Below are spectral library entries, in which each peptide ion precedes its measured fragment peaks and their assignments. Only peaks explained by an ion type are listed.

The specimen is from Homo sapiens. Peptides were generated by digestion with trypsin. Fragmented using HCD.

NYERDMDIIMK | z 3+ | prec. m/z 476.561
104.053; 48 = imm. M
129.102; 66 = y1-H2O
130.086; 43 = y1-NH3
136.075; 42 = imm. Y
147.112; 83 = y1
199.180; 7 = int. II-CO
201.123; 13 = int. DI-CO
217.137; 12 = int. IM-CO
227.175; 7 = int. II
229.118; 7 = int. DI
245.132; 6 = int. IM
250.118; 56 = a2
260.142; 13 = y2-H2O
278.153; 100 = y2
342.201; 7 = int. DII
391.236; 68 = y3
504.320; 41 = y4
511.261; 24 = y8²⁺
566.776; 26 = y9-H2O²⁺
575.782; 72 = y9²⁺
619.346; 34 = y5
657.313; 45 = y10²⁺
907.321; 12 = b7-NH3
Probability: 99%

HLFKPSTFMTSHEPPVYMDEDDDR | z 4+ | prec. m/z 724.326
110.072; 27 = imm. H
136.076; 60 = imm. Y
175.119; 18 = y1
223.156; 23 = a2
251.151; 46 = b2
290.147; 34 = y2
294.182; 23 = int. PPV
380.209; 9 = b3-H2O
398.220; 12 = b3
405.172; 10 = y3
457.244; 8 = int. PPVY
472.239; 7 = b12³⁺
515.251; 27 = b13³⁺
520.201; 20 = y4
526.316; 7 = b4
529.691; 6 = y8²⁺
547.603; 73 = b14³⁺
579.951; 9 = b15³⁺
580.291; 11 = b15³⁺ M+1
612.978; 11 = b16³⁺
627.751; 7 = y10²⁺
631.232; 5 = y5-H2O
649.242; 38 = y5
676.278; 83 = y11²⁺
698.848; 7 = b12-H2O²⁺
707.857; 13 = b12²⁺
764.271; 100 = y6
772.374; 61 = b13²⁺
820.903; 20 = b14²⁺
895.312; 60 = y7
918.963; 45 = b16²⁺
919.462; 60 = b16²⁺ M+1
1000.494; 30 = b17²⁺
1058.375; 59 = y8
1157.440; 9 = y9
1254.499; 17 = y10
1351.551; 15 = y11
1543.749; 13 = b13
Probability: 99%

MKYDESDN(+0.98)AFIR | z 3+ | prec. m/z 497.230
102.056; 14 = imm. E
104.054; 27 = imm. M
120.082; 36 = imm. F
136.076; 37 = imm. Y
158.093; 6 = y1-NH3
159.077; 19 = int. N(+0.98)A-CO
175.120; 53 = y1
187.072; 7 = int. N(+0.98)A
203.068; 7 = int. SD
217.083; 6 = int. ES
218.140; 6 = y3²⁺
219.114; 5 = int. AF
231.062; 7 = int. DN(+0.98)
245.079; 6 = int. DE
251.104; 6 = int. YD-CO
260.144; 11 = b2
271.178; 7 = y2-NH3
279.099; 12 = int. YD
288.205; 39 = y2
311.173; 4 = y5²⁺
407.193; 5 = int. KYD
408.142; 5 = int. YDE
418.245; 5 = y3-NH3
423.208; 6 = b3
435.274; 100 = y3
506.312; 52 = y4
538.235; 10 = b4
604.313; 7 = y5-NH3
621.338; 55 = y5
667.283; 5 = b5
736.371; 19 = y6
754.316; 6 = b6
823.398; 5 = y7
Probability: 98%